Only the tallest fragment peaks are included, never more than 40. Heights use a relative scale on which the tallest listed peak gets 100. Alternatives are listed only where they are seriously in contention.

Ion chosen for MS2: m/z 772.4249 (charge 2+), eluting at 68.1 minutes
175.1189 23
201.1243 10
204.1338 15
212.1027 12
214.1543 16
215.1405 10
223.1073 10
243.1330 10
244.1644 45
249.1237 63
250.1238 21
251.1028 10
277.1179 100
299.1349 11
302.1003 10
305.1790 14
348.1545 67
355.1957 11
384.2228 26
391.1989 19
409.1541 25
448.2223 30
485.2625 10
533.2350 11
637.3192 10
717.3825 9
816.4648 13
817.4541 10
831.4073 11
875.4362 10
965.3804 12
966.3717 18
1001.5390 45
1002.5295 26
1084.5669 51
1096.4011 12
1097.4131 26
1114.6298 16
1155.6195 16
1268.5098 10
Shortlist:
* LSQTLGQSIVVENR	90%
Mods: none
Elemental formula: C65H114N20O23
Precursor error: -0.9 ppm
Matched intensity: 12%
Bond coverage: 5 of 13
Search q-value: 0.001
Protein match: Extra-cytoplasmic Solute Receptor (bug, Q1LMV8)
Protein's organism: Cupriavidus metallidurans
Precursor neutral mass: 1542.835 Da
Peaks accounted for:
175.1189: y1
201.1243: b2
816.4648: y7
1001.5390: y9
1114.6298: y10

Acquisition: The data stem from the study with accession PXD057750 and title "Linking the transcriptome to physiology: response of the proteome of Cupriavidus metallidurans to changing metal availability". Sample: Cupriavidus metallidurans CH34. Sample conditions: medium: Tris-buffered mineral salt medium with sodium gluconate. Protein digestion was performed with trypsin. Instrument: Orbitrap Exploris 480; fragmentation: HCD.